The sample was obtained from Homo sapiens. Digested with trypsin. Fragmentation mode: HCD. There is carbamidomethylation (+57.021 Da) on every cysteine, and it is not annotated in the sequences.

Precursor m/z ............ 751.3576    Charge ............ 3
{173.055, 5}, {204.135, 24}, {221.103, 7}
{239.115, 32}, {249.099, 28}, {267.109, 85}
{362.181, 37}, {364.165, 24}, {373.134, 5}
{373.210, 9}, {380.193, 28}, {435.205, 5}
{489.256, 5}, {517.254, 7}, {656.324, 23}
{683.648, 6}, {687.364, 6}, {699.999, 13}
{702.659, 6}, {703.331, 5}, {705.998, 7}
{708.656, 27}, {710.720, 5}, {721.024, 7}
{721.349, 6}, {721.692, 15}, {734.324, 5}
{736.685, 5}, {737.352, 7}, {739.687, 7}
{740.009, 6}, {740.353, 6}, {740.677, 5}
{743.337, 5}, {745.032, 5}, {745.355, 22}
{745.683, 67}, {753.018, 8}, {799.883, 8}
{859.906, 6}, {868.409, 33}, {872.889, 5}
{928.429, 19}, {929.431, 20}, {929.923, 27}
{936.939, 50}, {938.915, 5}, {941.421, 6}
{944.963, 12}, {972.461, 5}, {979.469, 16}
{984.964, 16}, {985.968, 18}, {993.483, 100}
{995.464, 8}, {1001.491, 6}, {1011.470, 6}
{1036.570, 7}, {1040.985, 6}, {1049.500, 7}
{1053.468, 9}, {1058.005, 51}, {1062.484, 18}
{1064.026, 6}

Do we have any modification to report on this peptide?
Negative.

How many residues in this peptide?
18 residues long.

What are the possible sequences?
1) HEIHHTGERRYQCLACGK - 0.99

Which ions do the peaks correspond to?
ion	m/z
y(16)++	993.483
b(2)+	267.109
precursor-NH3+++	745.683
y(17)++	1058.005
y(15)++	936.939
b(3)-H2O+	362.181
y(14)++	868.409
a(2)+	239.115
b(3)+	380.193
b(2)-H2O+	249.099
y(2)+	204.135
y(3)+	364.165
y(10)++	656.324
precursor-H2O+++	745.355
y(15)-NH3++	928.429
y(16)-NH3++	984.964
b(15)++	944.963
y(13)++	799.883
b(4)+	517.254
y(17)-NH3++	1049.500
b(6)-H2O+	737.352
y(12)-H2O++	740.353
b(8)+	941.421
a(4)+	489.256
y(4)+	435.205

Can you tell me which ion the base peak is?
At m/z 993.483 the ion is y(16)++, which denotes the last 16 residues (IHHTGERRYQCLACGK), charge 2+.